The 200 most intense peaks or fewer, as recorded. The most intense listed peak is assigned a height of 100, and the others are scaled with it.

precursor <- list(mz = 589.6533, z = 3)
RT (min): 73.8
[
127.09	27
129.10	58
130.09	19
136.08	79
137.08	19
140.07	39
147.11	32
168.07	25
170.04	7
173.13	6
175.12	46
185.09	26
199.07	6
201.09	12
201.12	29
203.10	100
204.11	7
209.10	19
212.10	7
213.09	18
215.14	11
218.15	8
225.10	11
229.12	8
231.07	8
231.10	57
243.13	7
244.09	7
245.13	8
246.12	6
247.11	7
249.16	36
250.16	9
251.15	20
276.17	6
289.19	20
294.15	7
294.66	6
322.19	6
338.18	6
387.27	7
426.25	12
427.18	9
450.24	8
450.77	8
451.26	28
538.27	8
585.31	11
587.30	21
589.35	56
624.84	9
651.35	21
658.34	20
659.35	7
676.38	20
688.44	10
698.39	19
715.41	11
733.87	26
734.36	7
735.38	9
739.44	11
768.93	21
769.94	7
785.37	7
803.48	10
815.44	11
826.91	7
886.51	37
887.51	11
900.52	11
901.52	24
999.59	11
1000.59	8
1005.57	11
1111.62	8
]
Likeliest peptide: TEAELSHLFSLLHAAK - secure
PTMs: none | Molecular formula: C80H127N21O24 | Bond coverage: 8 of 15 | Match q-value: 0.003 | Taxon: Dreissena polymorpha | Neutral mass: 1765.938 Da
Annotation: 129.10 (y1-H2O) | 130.09 (y1-NH3) | 147.11 (y1) | 201.12 (y2-NH3) | 203.10 (a2) | 204.11 (a2 isotope) | 213.09 (b2-H2O) | 218.15 (y2) | 231.10 (b2) | 289.19 (y3) | 322.19 (internal-LHA) | 338.18 (internal-LSH) | 426.25 (y4) | 451.26 (internal-LSHL) | 739.44 (y7) | 768.93 (y14^2) | 886.51 (y8) | 887.51 (y8 isotope) | 999.59 (y9) | 1000.59 (y9 isotope)

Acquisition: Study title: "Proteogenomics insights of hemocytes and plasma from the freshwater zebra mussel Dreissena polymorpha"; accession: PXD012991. The sample derives from Dreissena polymorpha. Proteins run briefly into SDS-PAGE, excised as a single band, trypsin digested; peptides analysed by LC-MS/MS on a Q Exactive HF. Peptides were produced with trypsin as the protease.